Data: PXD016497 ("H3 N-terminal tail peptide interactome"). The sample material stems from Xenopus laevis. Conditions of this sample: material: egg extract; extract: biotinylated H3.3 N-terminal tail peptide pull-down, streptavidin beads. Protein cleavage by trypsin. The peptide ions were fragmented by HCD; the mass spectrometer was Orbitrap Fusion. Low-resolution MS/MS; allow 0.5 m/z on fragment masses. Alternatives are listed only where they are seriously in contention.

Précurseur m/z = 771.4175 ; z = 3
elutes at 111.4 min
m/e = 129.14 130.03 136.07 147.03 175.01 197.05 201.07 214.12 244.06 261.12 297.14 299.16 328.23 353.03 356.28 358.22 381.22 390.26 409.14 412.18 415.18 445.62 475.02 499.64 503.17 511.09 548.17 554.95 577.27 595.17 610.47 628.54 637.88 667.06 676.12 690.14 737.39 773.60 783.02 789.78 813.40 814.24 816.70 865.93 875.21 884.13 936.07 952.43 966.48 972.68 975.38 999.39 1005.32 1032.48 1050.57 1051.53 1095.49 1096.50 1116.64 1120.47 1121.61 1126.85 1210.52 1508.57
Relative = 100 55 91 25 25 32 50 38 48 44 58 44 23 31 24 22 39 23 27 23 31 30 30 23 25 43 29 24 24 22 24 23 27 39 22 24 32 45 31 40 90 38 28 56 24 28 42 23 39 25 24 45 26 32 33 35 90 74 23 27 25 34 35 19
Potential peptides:
#1 [-17.0265]-QALLGQLPAQVDPNAPNVQVTR, probability 99%
Modifications: cyclisation to pyroglutamate on the N-terminus
Share of listed intensity explained: 24%
Bonds covered: 9 of 21
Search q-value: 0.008
Precursor neutral mass: 2311.231 Da
Interpreted peaks: y1 (175.01), y4 (503.17), y7 (813.40), y9^2+ (499.64), y10 (1095.49), y10^2+ (548.17), y11 (1210.52), y14 (1508.57), y18^2+ (952.43), b4 (409.14), b9 (875.21), y3-NH3 (358.22), b6-NH3 (577.27), y7 iso1 (814.24), y10 iso1 (1096.50)